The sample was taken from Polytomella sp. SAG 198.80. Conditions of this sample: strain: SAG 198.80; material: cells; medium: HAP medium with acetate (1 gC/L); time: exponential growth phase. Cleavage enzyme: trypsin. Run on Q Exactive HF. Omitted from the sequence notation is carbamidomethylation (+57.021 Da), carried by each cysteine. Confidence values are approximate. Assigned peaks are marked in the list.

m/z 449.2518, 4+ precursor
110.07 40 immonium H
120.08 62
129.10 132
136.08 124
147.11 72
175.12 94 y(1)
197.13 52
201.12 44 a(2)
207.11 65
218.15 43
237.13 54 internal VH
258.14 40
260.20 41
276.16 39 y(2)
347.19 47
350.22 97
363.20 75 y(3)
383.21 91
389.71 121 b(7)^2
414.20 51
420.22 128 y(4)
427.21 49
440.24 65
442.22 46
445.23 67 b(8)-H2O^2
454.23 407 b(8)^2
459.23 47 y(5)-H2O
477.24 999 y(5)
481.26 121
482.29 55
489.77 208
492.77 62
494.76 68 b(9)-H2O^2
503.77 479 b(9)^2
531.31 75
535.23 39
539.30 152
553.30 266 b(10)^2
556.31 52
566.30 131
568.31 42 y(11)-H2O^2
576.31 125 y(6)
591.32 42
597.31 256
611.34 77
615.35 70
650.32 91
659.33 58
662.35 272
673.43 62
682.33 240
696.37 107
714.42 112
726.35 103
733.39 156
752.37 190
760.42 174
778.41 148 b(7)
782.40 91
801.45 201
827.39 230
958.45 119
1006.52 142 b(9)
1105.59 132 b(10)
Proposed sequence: LDKGQVHEVVLVGGSTR
P(correct): 0.99
Other possibilities: -
Elemental formula: C77H132N24O25; Precursor error: -0.8 ppm; Bonds covered: 10 of 16; From protein: Heat shock protein 70 (PPAR00522_LOCUS358, A0A7S0UIQ1); Protein positions: 335-351; Observed mass: 1792.978 Da